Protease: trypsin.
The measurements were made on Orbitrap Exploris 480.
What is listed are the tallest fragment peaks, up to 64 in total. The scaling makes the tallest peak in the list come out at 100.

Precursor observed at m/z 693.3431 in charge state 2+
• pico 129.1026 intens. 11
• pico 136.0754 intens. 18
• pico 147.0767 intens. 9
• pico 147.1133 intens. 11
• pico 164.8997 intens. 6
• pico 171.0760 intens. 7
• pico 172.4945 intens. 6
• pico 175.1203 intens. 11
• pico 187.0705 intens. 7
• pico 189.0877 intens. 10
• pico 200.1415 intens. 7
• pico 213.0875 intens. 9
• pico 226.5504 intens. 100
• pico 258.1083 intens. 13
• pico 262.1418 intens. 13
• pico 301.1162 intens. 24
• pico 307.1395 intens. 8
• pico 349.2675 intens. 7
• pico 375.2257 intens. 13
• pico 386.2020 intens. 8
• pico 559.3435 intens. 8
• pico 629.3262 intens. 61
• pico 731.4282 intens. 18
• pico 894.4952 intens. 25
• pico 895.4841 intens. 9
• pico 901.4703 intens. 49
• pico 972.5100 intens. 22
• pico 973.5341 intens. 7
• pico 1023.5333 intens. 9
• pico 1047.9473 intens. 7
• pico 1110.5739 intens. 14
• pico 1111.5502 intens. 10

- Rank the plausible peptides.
  SSTSEYTAAIIDK 0.98

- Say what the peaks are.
  147.1133 -> y1+ +K | 262.1418 -> y2+ +D | 375.2257 -> y3+ +I | 559.3435 -> y5+ +AI | 731.4282 -> y7+ +TA | 894.4952 -> y8+ +Y | 1023.5333 -> y9+ +E | 1110.5739 -> y10+ +S | 129.1026 -> y1-H2O+ | 258.1083 -> b3-H2O+ | 147.0767 -> a2+ | 136.0754 -> imm. Y

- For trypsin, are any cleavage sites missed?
  Zero missed sites.

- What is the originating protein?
  Isocitrate dehydrogenase [NAD] subunit 2, mitochondrial (FOMPIDRAFT_1022325, S8EFI1, Fomitopsis schrenkii), residues 360 to 372.